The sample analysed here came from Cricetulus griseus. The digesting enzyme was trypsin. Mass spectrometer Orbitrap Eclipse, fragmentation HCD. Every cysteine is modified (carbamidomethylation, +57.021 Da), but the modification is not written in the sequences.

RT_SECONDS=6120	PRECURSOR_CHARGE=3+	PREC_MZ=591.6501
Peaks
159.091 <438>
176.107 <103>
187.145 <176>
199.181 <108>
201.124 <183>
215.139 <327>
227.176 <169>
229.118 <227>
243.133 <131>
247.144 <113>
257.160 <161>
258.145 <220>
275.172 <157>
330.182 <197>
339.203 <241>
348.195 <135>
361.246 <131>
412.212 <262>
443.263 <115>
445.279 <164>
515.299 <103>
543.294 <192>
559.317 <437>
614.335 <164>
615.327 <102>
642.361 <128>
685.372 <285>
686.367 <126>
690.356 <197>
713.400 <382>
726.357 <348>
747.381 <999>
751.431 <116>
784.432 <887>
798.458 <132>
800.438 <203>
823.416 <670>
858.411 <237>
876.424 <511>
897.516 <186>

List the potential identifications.
VPLQGFAALEGMNGIQK (confidence 99%)

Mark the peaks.
y2 at 275.17, y4 at 445.28, y5 at 559.32, y6 at 690.36, y7 at 747.38, y8 at 876.42, b6 at 642.36, b7 at 713.40, b8 at 784.43, b9 at 897.52, y2-H2O at 257.16, y2-NH3 at 258.15, y8-H2O at 858.41, LE-CO internal at 215.14, LE internal at 243.13, PLQ internal at 339.20, PLQGF internal at 543.29

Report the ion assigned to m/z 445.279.
The m/z 445.279 peak is y4, meaning the last 4 residues (GIQK), charge 1+.

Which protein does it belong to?
E3 ubiquitin-protein ligase HUWE1 (Huwe1, A0A9J7GK51), residues 4379 to 4395 (not unique: other genes encoding it, 2).

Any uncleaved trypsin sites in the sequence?
No site was missed.